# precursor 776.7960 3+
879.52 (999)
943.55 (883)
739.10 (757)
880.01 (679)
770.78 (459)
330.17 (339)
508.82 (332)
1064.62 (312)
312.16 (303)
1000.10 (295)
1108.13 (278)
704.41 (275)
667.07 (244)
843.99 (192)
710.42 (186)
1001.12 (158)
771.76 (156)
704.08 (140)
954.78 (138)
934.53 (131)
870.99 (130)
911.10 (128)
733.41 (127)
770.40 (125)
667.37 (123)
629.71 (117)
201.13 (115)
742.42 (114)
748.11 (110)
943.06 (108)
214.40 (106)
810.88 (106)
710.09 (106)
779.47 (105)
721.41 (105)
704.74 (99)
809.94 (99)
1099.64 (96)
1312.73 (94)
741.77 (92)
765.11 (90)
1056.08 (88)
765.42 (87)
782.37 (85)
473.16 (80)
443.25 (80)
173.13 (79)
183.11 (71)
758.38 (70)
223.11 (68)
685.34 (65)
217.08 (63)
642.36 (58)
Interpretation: ISELKAEAVKKDRRKKLTQS
Certainty: 0.90
Error: +0.6 ppm
Share of listed intensity explained: 62%
Backbone bonds with an ion: 9 of 19
Source protein: Insulin-like growth factor-binding protein 5 (IGFBP5, P24593)
Observed mass: 2327.366 Da
Assignments: 173.13 is a2, 183.11 is b2-18, 201.13 is b2, 217.08 is y2-17, 312.16 is b3-18, 330.17 is b3, 443.25 is b4, 508.82 is y8^2, 667.07 is y17^3, 704.41 is y6, 739.10 is y19^3, 770.78 is p-18^3, 779.47 is y13^2, 843.99 is y14^2, 870.99 is y15-17^2, 879.52 is y15^2, 943.55 is y16^2, 1000.10 is y17^2, 1064.62 is y18^2, 1099.64 is y19-17^2, 1108.13 is y19^2, 1312.73 is b12

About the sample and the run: Source species: Homo sapiens. Recorded for this sample: material: blood serum; clinical group: healthy; extract: endogenous peptides (below 10 kDa ultrafiltrate, C18 desalted). Enzyme field: none; sample not digested. Acquisition instrument: Q Exactive HF.